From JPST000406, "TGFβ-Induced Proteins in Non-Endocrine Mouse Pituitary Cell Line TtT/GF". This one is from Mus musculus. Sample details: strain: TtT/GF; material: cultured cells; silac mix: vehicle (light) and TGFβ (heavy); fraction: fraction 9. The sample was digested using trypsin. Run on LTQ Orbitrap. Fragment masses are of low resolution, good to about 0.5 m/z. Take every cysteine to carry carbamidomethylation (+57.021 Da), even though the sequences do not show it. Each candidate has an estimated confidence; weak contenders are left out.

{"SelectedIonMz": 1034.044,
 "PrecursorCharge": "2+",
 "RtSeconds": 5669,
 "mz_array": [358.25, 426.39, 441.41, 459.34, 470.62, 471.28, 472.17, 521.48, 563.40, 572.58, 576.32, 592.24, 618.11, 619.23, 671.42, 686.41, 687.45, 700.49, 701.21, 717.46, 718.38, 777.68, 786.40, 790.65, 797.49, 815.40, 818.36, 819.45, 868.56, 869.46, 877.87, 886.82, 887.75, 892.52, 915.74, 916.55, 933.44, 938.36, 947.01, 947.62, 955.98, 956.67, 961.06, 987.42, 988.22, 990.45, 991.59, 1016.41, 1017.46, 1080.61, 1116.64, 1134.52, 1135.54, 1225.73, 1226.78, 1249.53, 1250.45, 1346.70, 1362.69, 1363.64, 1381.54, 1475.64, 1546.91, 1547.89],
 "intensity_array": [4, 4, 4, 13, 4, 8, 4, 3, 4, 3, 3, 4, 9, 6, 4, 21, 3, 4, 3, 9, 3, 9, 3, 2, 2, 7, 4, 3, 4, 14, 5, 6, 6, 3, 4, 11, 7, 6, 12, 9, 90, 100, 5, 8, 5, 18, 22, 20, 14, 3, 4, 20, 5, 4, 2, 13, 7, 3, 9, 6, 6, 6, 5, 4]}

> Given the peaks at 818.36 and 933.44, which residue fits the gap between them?
Gap 115.08: aspartate (D), residue mass 115.03.

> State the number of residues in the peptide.
Length: 20 residues.

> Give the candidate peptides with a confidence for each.
GVPPAVALLDFATEPYHAAK
How sure: secure

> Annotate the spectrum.
y4 426.39
b7 592.24
y6 686.41
y7-H2O 797.49
y7 815.40
b9 818.36
b9 isotope 819.45
y8 916.55
b10 933.44
y18-H2O 2+ 947.01
y18 2+ 955.98
y9 987.42
y9 isotope 988.22
b11 1080.61
y10-H2O 1116.64
y10 1134.52
y10 isotope 1135.54
y11 1249.53
y11 isotope 1250.45
y12 1362.69
b14 1381.54
y13 1475.64
y14 1546.91
y14 isotope 1547.89

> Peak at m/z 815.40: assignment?
What appears at m/z 815.40 is y7, namely the last 7 residues (EPYHAAK), charge 1+.

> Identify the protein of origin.
Chondroitin sulfate proteoglycan 4 (Cspg4, Q8VHY0), residues 2155 to 2174.

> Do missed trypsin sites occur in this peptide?
Missed cleavages: none.

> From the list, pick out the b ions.
b7, b9, b10, b11 and b14.